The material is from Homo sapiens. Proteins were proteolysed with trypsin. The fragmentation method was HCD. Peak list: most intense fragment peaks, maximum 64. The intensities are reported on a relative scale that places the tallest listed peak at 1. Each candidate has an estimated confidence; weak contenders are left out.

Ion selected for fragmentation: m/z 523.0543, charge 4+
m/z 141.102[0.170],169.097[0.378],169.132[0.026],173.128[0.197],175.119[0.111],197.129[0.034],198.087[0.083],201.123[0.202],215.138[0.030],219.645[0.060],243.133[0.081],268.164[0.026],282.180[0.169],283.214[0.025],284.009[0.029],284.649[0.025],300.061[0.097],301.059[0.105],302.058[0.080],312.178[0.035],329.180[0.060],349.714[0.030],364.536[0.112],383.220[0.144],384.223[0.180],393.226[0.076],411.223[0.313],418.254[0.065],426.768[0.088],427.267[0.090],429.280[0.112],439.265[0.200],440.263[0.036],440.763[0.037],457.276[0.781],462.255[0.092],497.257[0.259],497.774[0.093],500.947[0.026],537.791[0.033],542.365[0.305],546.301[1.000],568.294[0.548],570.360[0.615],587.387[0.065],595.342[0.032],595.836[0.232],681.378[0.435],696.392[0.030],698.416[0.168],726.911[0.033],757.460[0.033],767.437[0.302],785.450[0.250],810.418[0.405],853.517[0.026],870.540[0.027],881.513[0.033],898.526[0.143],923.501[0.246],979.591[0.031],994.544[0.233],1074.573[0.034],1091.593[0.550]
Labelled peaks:
  175.119 y1
  312.178 y2
  497.257 y4
  568.294 y5
  284.649 y5²⁺
  681.378 y6
  810.418 y7
  923.501 y8
  462.255 y8²⁺
  994.544 y9
  497.774 y9²⁺
  1091.593 y10
  546.301 y10²⁺
  364.536 y10³⁺
  595.836 y11²⁺
  1074.573 y10-NH3
  537.791 y10-NH3²⁺
  881.513 b8-H2O
  696.392 b13-NH3²⁺
  141.102 int(PA-CO)
  169.097 int(PA)
  169.132 int(VP-CO)
  173.128 int(IS-CO)
  197.129 int(VP)
  201.123 int(IS)
  215.138 int(LE-CO)
  243.133 int(LE)
  268.164 int(VPA)
  282.180 int(PAL)
  329.180 int(SIQ)
  411.223 int(PALE)
  595.342 int(PALEIA)
Rank 1: [Acetyl]-KISSIQSIVPALEIANAHR (prob. 90%)
Mods: acetylation on the N-terminus; Elemental formula: C92H157N27O28; Calculated monoisotopic mass: 2088.1691 Da; Cleavages seen: 10 of 18; Protein: 60 kDa heat shock protein, mitochondrial (HSPD1, P10809); Protein positions: 250-268; Protein's organism: Homo sapiens; Order not shown by the fragments: K1-I8, N16-A17